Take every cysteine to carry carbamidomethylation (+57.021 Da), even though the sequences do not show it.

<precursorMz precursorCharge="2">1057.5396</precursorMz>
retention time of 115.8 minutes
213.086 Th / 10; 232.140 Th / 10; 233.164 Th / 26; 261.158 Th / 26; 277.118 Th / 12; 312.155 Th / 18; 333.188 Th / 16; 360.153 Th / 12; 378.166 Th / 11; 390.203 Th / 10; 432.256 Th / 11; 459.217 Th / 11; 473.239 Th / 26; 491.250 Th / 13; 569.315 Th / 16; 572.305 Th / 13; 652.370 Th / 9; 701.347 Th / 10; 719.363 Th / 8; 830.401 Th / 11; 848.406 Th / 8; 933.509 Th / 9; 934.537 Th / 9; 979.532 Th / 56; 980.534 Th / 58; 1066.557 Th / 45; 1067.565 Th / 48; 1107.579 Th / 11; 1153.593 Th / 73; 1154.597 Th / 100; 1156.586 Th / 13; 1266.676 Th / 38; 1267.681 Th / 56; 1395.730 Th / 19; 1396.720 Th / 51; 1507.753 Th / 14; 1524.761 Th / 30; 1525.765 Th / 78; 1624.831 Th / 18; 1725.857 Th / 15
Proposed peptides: {"LFETVEELSSPLT(fo)AHVTGR": "strong, 85%"}
Chemical formula: C93H148N24O32
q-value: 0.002
Protein match: Retinoid isomerohydrolase (RPE65, Q16518)
Position in protein: 15-33
Taxon: Homo sapiens
Peak assignments:
213.086 Th / 10 ?; 232.140 Th / 10 y2; 233.164 Th / 26 a2; 261.158 Th / 26 b2; 277.118 Th / 12 int(FE); 312.155 Th / 18 ?; 333.188 Th / 16 y3; 360.153 Th / 12 int(FET-H2O); 378.166 Th / 11 int(FET); 390.203 Th / 10 b3; 432.256 Th / 11 y4; 459.217 Th / 11 ?; 473.239 Th / 26 b4-H2O; 491.250 Th / 13 b4; 569.315 Th / 16 y5; 572.305 Th / 13 b5-H2O; 652.370 Th / 9 ?; 701.347 Th / 10 b6-H2O; 719.363 Th / 8 b6; 830.401 Th / 11 b7-H2O; 848.406 Th / 8 b7; 933.509 Th / 9 ?; 934.537 Th / 9 ?; 979.532 Th / 56 y9; 980.534 Th / 58 y9 isotope; 1066.557 Th / 45 y10; 1067.565 Th / 48 y10 isotope; 1107.579 Th / 11 ?; 1153.593 Th / 73 y11; 1154.597 Th / 100 y11 isotope; 1156.586 Th / 13 ?; 1266.676 Th / 38 y12; 1267.681 Th / 56 y12 isotope; 1395.730 Th / 19 y13; 1396.720 Th / 51 ?; 1507.753 Th / 14 ?; 1524.761 Th / 30 y14; 1525.765 Th / 78 ?; 1624.831 Th / 18 ?; 1725.857 Th / 15 ?

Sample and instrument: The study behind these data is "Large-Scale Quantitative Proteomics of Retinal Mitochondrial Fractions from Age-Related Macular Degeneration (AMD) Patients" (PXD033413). The origin of the sample is Homo sapiens. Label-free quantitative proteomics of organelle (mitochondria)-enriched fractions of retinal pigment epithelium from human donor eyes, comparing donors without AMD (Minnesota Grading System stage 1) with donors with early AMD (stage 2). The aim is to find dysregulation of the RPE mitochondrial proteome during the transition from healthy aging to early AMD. Experimental condition: material: retinal pigment epithelium, organelle-enriched fraction; clinical group: early AMD (Minnesota Grading System stage 2). The peptides result from digestion with trypsin. The mass spectrometer was Orbitrap Fusion Lumos.